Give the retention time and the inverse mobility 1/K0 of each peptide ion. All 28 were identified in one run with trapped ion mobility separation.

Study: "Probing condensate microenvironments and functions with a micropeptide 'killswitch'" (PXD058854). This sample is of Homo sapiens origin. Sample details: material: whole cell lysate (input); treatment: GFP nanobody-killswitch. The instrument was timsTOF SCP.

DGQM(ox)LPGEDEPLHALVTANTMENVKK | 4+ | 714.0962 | 40.3 min | 0.965
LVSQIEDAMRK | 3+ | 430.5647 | 27.8 min | 0.729
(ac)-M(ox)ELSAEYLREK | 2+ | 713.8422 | 31.7 min | 1.038
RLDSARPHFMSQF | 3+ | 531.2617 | 30.4 min | 0.785
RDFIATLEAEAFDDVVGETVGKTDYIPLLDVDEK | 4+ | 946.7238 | 63.1 min | 0.964
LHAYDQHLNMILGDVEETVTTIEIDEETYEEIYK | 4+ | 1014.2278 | 63.4 min | 1.004
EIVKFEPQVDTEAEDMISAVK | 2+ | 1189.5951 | 46.5 min | 1.311
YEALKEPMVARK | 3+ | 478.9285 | 19.3 min | 0.772
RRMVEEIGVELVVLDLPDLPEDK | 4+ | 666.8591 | 55.6 min | 0.958
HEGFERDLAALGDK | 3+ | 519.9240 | 28.0 min | 0.832
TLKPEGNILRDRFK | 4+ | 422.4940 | 24.9 min | 0.714
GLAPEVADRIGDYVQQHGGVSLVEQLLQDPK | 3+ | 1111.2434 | 59.0 min | 1.170
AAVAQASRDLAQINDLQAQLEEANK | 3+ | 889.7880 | 43.1 min | 1.091
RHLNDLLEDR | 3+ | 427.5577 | 22.4 min | 0.739
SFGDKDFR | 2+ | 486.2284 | 19.7 min | 0.805
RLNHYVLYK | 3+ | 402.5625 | 18.3 min | 0.745
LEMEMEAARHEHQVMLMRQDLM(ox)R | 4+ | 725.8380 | 33.0 min | 0.936
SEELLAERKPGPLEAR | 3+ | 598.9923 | 24.6 min | 0.845
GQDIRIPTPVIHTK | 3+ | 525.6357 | 30.8 min | 0.802
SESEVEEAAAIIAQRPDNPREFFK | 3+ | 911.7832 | 45.4 min | 1.080
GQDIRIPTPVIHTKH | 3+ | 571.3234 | 27.2 min | 0.867
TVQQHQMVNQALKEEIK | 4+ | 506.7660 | 24.1 min | 0.820
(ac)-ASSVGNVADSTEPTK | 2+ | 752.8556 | 24.0 min | 1.049
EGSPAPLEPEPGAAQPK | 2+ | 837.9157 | 23.7 min | 1.085
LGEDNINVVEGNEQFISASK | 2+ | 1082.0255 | 38.9 min | 1.220
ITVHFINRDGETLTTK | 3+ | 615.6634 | 28.9 min | 0.879
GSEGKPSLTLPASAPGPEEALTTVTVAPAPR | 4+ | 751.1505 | 45.1 min | 1.066
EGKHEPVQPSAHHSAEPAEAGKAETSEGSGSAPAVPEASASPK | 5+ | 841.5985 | 16.9 min | 1.118